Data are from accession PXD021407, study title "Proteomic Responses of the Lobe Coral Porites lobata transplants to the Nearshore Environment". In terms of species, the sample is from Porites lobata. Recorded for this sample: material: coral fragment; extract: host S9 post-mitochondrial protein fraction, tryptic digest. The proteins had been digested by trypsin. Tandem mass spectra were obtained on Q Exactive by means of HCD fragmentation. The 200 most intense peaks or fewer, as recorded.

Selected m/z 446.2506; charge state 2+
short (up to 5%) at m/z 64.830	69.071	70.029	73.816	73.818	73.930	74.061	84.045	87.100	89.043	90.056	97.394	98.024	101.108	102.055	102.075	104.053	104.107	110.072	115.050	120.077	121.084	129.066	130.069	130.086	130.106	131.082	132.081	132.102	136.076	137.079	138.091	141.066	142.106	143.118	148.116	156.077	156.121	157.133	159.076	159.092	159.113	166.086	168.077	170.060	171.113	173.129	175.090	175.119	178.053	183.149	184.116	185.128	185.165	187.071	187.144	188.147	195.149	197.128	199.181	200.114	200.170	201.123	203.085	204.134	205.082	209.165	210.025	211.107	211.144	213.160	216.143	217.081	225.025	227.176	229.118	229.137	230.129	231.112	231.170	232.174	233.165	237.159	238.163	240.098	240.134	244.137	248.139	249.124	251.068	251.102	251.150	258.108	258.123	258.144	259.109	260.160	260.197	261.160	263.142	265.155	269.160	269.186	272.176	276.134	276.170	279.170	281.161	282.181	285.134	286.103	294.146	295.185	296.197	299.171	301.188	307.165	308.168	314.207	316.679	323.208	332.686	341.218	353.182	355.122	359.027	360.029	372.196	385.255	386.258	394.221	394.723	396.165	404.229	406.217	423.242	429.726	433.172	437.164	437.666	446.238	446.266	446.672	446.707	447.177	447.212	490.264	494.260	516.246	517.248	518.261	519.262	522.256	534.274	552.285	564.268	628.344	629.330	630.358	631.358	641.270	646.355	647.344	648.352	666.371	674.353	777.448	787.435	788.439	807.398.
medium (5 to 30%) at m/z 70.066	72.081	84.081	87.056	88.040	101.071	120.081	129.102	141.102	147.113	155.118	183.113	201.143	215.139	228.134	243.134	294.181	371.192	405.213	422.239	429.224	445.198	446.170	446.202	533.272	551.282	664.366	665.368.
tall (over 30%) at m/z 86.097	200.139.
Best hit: NILEQFK
ID confidence: very strong, 99%
Mods: none; Formula: C41H66N10O12; Calculated mass: 890.4862 Da; Error: +0.5 ppm; Share of listed intensity explained: 63%; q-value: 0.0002; Protein: protein disulfide-isomerase (PLOB_00040313, A0ABN8PCJ7); Measured neutral mass: 890.487 Da; Residues whose order the peaks leave open: none
Explained peaks: y1 +K 147.113; y2 +F 294.181; y3 +Q 422.239; y4 +E 551.282; y5 +L 664.366; y5²⁺ 332.686; y6 +I 777.448; b2 +NI 228.134; b3 +L 341.218; y1-H2O 129.102; y1-NH3 130.086; y2-H2O 276.170; y3-H2O 404.229; y3-NH3 405.213; y4-H2O 533.272; y5-H2O 646.355; y5-NH3 647.344; b2-NH3 211.107; b3-H2O 323.208; a1 87.056; a2 200.139; IL-CO internal 199.181; LE-CO internal 215.139; IL internal 227.176; EQ-H2O internal 240.098; LE internal 243.134; QF-CO internal 248.139; EQ internal 258.108; QF internal 276.134; LEQ-H2O internal 353.182; LEQ internal 371.192; LEQF internal 518.261; imm. E-H2O 84.045; imm. K-NH3 84.081; imm. L/I 86.097; imm. Q 101.071; imm. K 101.108; imm. E 102.055; imm. F 120.081; imm. L/I M+1 87.100; imm. Q M+1 102.075; imm. F M+1 121.084; y1-H2O M+1 130.106; y1 M+1 148.116; a2 M+1 201.143; LE-CO internal M+1 216.143; b2 M+1 229.137; LE internal M+1 244.137; EQ internal M+1 259.109; y2 M+1 295.185; LEQ internal M+1 372.196; y3-NH3 M+1 406.217; y3 M+1 423.242; LEQF internal M+1 519.262; y4-H2O M+1 534.274; y4 M+1 552.285; y5-NH3 M+1 648.352; y5 M+1 665.368; y5 M+2 666.371